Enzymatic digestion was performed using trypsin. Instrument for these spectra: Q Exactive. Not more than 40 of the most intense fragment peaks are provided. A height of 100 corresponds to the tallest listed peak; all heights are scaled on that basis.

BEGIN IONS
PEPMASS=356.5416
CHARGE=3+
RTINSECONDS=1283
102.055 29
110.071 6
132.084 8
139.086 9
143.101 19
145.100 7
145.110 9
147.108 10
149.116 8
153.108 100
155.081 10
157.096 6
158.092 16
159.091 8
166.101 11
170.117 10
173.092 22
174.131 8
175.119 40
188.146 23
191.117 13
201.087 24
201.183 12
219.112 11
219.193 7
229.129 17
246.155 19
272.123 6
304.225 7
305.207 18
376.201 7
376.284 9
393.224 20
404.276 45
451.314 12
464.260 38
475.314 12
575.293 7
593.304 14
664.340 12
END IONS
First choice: [iTRAQ8plex]-VAEAFAR - near certain, 99%
Chemical formula: C41[13C]7H78N13[15N]O13; Precursor error: -4.5 ppm; Intensity explained: 43%; Bond coverage: 6 of 6; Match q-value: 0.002; Neutral mass: 1066.603 Da; Order taken from the database: none
Peak assignments:
175.119 → y1
246.155 → y2
393.224 → y3
464.260 → y4
593.304 → y5
664.340 → y6
404.276 → b1
475.314 → b2
158.092 → y1-NH3
229.129 → y2-NH3
376.201 → y3-NH3
575.293 → y5-H2O
376.284 → a1
272.123 → AEA internal
102.055 → imm. E